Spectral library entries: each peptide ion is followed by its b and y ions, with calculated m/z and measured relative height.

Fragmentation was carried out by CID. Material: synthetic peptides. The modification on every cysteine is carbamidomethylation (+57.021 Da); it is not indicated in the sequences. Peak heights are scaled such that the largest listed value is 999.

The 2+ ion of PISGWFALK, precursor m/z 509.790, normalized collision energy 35
147.113 6 y1
211.144 157 b2
260.197 15 y2
298.176 59 b3
331.234 23 y3
355.198 14 b4
361.205 2 y6²⁺
461.263 14 y8²⁺
478.302 51 y4
541.277 13 b5
664.382 35 y5
688.345 11 b6
721.403 132 y6
759.382 27 b7
808.435 999 y7
872.466 40 b8
921.519 90 y8

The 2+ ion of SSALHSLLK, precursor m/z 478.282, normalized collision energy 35
147.113 164 y1
175.071 70 b2
230.660 3 y4²⁺
246.108 217 b3
260.197 119 y2
299.190 114 y5²⁺
348.687 11 b7²⁺
355.732 185 y6²⁺
359.193 74 b4
373.281 102 y3
391.250 999 y7²⁺
405.229 10 b8²⁺
434.766 446 y8²⁺
460.313 942 y4
496.251 191 b5
583.283 68 b6
597.372 973 y5
696.367 150 b7
710.456 438 y6
781.493 390 y7
809.452 393 b8
868.525 18 y8

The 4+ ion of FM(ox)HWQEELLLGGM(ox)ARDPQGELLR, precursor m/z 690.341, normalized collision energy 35
201.147 3 y3²⁺
216.589 2 b3²⁺
288.203 8 y2
294.179 4 y5²⁺
295.111 3 b2
358.208 4 y6²⁺
401.287 10 y3
406.735 22 y7²⁺
432.170 8 b3
434.559 4 y11³⁺
438.179 8 b6²⁺
464.248 7 y8²⁺
472.574 12 y13³⁺
502.700 8 b7²⁺
510.268 105 y14³⁺
530.330 8 y4
542.299 54 y9²⁺
547.963 61 y15³⁺
559.242 120 b8²⁺
577.817 55 y10²⁺
585.658 15 y16³⁺
587.351 35 y5
611.292 22 b15³⁺
615.784 356 b9²⁺
618.249 46 b4
649.634 51 b16³⁺
651.335 45 y11²⁺
671.686 204 y18³⁺
672.326 768 b10²⁺
679.846 195 y12²⁺
700.837 21 b11²⁺
708.357 999 y13²⁺
714.372 7 y19³⁺
715.410 34 y6
724.672 19 b18³⁺
729.348 24 b12²⁺
746.308 26 b5
764.899 335 y14²⁺
776.399 24 y20³⁺
802.865 21 b13²⁺
812.462 52 y7
821.441 103 y15²⁺
824.388 21 b21³⁺
838.384 47 b14²⁺
875.350 18 b6
877.983 45 y16²⁺
916.435 20 b15²⁺
927.489 23 y8
942.504 25 y17²⁺
973.948 47 b16²⁺
1004.393 11 b7
1022.474 4 b17²⁺
1071.055 11 y19²⁺
1083.591 7 y9
1086.504 6 b18²⁺
1117.477 24 b8
1154.628 2 y10
1179.536 1 b20²⁺
1230.561 24 b9
1232.624 9 y21²⁺
1292.620 1 b22²⁺
1528.790 1 y14